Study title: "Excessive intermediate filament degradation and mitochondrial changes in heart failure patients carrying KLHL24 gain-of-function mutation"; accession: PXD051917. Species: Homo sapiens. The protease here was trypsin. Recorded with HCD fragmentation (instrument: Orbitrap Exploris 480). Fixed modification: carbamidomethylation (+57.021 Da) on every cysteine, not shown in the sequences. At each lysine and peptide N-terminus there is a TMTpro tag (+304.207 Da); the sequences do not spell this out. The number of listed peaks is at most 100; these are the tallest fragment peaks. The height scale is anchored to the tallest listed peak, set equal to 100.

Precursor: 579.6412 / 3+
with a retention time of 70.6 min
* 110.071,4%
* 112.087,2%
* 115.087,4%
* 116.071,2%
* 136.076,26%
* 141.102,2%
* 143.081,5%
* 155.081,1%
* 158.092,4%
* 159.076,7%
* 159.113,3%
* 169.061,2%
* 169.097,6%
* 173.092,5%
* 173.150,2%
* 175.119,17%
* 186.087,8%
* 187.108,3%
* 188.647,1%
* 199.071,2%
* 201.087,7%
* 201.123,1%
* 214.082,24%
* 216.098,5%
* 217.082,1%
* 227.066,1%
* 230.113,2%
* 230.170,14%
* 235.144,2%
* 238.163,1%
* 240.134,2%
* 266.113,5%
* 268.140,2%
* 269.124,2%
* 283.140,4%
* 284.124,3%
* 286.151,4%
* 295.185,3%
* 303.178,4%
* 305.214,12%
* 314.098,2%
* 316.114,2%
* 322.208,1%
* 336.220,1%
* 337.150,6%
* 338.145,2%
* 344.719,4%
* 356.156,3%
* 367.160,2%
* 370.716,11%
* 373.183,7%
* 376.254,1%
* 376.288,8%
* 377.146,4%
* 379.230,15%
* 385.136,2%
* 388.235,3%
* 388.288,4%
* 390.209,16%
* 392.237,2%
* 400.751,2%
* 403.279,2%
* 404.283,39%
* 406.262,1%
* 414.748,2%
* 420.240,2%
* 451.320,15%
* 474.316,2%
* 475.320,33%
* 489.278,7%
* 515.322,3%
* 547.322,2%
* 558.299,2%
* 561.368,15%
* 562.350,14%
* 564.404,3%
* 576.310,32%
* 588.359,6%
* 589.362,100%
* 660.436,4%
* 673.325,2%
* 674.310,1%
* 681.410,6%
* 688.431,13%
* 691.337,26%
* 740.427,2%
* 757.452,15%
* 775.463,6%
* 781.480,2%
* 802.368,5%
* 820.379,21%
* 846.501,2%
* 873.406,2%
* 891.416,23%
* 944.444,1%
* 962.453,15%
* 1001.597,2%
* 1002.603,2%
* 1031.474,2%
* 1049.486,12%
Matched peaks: y1 175.12; y2 303.18; y3 390.21; y4 489.28; y5 576.31; y6 691.34; y7 820.38; y8 891.42; y9 962.45; y10 1049.49; b1 404.28; b2 475.32; b3 589.36; b4 688.43; b5 775.46; b6 846.50; y1-NH3 158.09; y2-NH3 286.15; y3-NH3 373.18; y5-H2O 558.30; y6-H2O 673.33; y6-NH3 674.31; y7-H2O 802.37; y8-H2O 873.41; y9-H2O 944.44; y10-H2O 1031.47; b5-H2O 757.45; a1 376.29; a3 561.37; a4 660.44; internal-AA-CO 115.09; internal-AA 143.08; internal-SA 159.08; internal-VS-CO 159.11; internal-VS-H2O 169.10; internal-AE-CO 173.09; internal-AN 186.09; internal-VS 187.11; internal-AE 201.09; internal-SQ 216.10; internal-SAA 230.11; internal-AED 316.11; immonium R-NH3 112.09; tag ion 305.21
Top hit: VANVSAAEDSVSQR (firm)
PTMs: only the fixed ones
Monoisotopic mass: 1735.9025 Da
Explained intensity: 68%
Observed mass: 1735.902 Da